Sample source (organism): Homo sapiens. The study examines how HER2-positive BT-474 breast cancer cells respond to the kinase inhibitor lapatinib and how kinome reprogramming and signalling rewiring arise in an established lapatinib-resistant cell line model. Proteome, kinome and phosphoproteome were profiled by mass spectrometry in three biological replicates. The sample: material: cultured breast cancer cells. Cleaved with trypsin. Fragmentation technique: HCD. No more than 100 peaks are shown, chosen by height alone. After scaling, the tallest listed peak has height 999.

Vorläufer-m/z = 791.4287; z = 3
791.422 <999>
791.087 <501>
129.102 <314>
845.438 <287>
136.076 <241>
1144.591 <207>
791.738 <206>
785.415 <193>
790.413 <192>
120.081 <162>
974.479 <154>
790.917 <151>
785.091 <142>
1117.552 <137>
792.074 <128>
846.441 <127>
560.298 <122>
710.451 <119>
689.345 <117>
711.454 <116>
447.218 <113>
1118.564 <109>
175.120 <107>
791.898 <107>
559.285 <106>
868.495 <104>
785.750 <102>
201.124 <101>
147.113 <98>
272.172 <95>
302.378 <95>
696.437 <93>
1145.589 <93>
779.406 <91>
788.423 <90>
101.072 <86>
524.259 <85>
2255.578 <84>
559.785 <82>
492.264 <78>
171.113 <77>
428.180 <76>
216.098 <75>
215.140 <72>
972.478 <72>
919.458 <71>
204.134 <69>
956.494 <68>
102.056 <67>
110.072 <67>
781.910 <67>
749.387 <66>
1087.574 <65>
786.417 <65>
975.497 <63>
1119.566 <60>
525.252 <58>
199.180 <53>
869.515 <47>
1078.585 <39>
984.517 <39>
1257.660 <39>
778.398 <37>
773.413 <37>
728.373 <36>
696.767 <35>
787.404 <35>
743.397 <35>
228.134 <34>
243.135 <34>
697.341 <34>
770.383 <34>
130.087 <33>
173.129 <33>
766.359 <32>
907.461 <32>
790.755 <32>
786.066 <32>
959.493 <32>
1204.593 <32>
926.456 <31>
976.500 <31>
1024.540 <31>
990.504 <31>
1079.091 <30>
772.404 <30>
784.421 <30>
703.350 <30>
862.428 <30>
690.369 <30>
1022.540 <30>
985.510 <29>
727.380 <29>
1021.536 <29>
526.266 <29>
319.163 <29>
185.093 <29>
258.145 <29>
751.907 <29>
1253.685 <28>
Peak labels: 147.113 y(1)+ +K, 204.134 y(2)+ +G, 319.163 y(3)+ +D, 447.218 y(5)+ +GA, 560.298 y(6)+ +L, 689.345 y(7)+ +E, 788.423 y(8)+ +V, 845.438 y(9)+ +G, 974.479 y(10)+ +E, 1087.574 y(11)+ +L, 1144.591 y(12)+ +G, 1257.660 y(13)+ +I, 1078.585 y(22)++, 216.098 b(2)+ +QS, 129.102 y(1)-H2O+, 130.087 y(1)-NH3+, 428.180 b(5)-NH3+, 526.266 b(6)-H2O+, 984.517 b(10)-NH3+, 492.264 b(10)-H2O++, 101.072 a(1)+, 785.091 precursor-H2O+++, 785.415 precursor-NH3+++, 228.134 internal-GAV, 258.145 internal-AVS, 102.056 imm. E, 785.750 precursor-NH3+++ isotope, 846.441 y(9)+ isotope, 1079.091 y(22)++ isotope, 1145.589 y(12)+ isotope
Call: QSTGAVSLKEIIGLEGVELGADGK picked at isotope +1
ID confidence: 90%
Elemental formula: C102H175N27O37
Calculated monoisotopic mass: 2370.2642 Da
Intensity explained: 33%
Protein's organism: Homo sapiens
Residues whose order the peaks leave open: Q1-S2, T3-I11, G20-A21